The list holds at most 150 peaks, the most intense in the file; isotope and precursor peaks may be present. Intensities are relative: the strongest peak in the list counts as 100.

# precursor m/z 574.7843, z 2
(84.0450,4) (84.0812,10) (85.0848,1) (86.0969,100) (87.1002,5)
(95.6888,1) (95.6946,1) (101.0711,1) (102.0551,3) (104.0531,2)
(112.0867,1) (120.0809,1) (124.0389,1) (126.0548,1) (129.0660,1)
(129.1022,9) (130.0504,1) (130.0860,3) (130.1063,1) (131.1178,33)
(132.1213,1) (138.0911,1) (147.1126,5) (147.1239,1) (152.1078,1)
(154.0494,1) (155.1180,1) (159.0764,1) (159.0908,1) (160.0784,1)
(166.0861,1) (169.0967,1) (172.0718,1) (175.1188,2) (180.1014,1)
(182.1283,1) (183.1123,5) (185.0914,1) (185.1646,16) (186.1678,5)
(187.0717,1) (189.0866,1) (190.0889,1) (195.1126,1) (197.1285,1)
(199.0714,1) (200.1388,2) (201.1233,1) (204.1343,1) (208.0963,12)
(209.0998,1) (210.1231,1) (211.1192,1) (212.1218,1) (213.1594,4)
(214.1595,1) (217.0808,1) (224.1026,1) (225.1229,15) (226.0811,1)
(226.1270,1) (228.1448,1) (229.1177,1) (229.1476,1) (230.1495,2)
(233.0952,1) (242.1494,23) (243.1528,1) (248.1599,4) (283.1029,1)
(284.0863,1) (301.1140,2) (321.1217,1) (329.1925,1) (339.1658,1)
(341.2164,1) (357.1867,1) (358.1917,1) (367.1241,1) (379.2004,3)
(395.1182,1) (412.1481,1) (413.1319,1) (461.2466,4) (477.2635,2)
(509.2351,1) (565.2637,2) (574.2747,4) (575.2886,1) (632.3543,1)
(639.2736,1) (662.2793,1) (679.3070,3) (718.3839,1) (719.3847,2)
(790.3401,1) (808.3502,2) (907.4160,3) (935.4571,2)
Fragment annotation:
84.0450	Imm-E-H2O
84.0812	Imm-K-NH3
85.0848	Imm-K-NH3 13C
86.0969	Imm-L/I
87.1002	Imm-L/I 13C
101.0711	Imm-Q
102.0551	Imm-E
104.0531	Imm-M
129.1022	y1-H2O
130.0860	y1-NH3
130.1063	y1-H2O 13C
147.1126	y1
159.0764	internal-GE-CO
172.0718	internal-NG
187.0717	internal-GE
201.1233	internal-VE-CO
225.1229	b2-NH3
226.1270	b2-NH3 13C
229.1177	internal-VE
230.1495	y2-H2O
233.0952	internal-MT
242.1494	b2
243.1528	b2 13C
248.1599	y2
283.1029	internal-ENG-H2O
301.1140	internal-ENG
341.2164	b3
379.2004	y3
509.2351	y9-H2O^2+
565.2637	y5
662.2793	y6-NH3
679.3070	y6
790.3401	y7-H2O
808.3502	y7
907.4160	y8
Candidate: LQVENGEMTK [0.99]
Formula: C47H81N13O18S; Calculated monoisotopic mass: 1147.5543 Da; Precursor error: -0.2 ppm; Explained intensity: 62%; Organism: Priestia megaterium; Precursor neutral mass: 1147.554 Da; Residues the ladder does not order: L1-Q2, G6-E7

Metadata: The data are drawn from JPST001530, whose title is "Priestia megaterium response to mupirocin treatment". Biological source: Priestia megaterium NBRC 15308 = ATCC 14581. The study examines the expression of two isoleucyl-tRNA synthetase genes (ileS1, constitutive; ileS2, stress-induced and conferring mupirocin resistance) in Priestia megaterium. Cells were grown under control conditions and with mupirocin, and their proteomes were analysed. Experimental condition: strain: NBRC 15308 (ATCC 14581). Digestion of the proteins employed trypsin. Spectrometer: Q Exactive.